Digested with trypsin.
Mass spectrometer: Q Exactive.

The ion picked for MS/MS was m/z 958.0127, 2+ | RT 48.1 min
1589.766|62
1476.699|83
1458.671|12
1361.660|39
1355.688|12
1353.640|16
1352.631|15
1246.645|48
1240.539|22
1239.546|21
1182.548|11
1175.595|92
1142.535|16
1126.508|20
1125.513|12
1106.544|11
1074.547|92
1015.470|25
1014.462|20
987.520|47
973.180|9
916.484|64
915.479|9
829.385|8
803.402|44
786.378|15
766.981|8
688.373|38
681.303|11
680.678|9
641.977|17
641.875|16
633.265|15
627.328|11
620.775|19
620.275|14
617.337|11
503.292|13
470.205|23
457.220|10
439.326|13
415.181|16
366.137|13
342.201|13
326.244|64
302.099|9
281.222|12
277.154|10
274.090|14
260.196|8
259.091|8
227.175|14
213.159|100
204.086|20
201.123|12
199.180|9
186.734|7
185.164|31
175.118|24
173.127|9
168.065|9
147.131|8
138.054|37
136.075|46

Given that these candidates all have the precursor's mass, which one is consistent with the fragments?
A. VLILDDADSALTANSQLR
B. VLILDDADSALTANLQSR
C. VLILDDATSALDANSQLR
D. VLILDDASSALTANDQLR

C fits best. Matched fragment ions of the b and y series: 12 for A, 12 for B, 16 for C and 9 for D.

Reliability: 99%
Assignments:
175.118: y1
503.292: y4
617.337: y5
688.373: y6
803.402: y7
916.484: y8
987.520: y9
1074.547: y10
1175.595: y11
1246.645: y12
1361.660: y13
1476.699: y14
1589.766: y15
213.159: b2
326.244: b3
439.326: b4
786.378: y7-NH3
1458.671: y14-H2O
185.164: a2
199.180: internal LI-CO
227.175: internal LI
302.099: internal DDA
342.201: internal ILD
415.181: internal LDDA